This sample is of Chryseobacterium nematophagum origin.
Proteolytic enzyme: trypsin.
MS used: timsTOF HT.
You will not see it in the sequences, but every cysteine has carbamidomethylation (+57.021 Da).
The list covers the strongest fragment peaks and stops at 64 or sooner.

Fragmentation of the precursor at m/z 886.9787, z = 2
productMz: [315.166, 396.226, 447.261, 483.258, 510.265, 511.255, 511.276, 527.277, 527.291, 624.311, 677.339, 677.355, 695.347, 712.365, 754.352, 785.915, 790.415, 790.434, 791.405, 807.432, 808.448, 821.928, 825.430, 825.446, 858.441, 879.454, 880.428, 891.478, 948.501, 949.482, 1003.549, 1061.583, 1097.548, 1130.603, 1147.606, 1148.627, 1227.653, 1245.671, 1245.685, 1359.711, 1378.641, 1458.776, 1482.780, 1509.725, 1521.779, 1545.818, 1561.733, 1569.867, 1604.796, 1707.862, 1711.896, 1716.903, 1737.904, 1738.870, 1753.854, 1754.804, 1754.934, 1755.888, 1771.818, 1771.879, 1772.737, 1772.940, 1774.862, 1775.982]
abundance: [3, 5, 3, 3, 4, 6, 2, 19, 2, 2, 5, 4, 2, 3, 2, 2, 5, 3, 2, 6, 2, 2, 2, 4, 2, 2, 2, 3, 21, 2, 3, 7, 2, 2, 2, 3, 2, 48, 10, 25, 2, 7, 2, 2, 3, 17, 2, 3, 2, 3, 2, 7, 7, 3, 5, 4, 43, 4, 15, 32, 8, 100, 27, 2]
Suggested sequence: QVSVNPSIGTLTEGVSGK
ID confidence: 0.99
Next best: none
Modified residues: none; Calculated monoisotopic mass: 1771.9316 Da; Organism: Chryseobacterium nematophagum; Observed mass: 1771.943 Da
Identified fragments: 315.166 b3, 396.226 b4-H2O, 447.261 y5, 510.265 b5-H2O, 511.255 b5-NH3, 677.339 y7, 712.365 b7, 790.434 y8, 807.432 b8-H2O, 825.446 b8, 891.478 y9, 948.501 y10, 1061.583 y11, 1130.603 y12-H2O, 1148.627 y12, 1227.653 y13-H2O, 1245.671 y13, 1359.711 y14, 1458.776 y15, 1482.780 b15, 1545.818 y16, 1772.940 precursor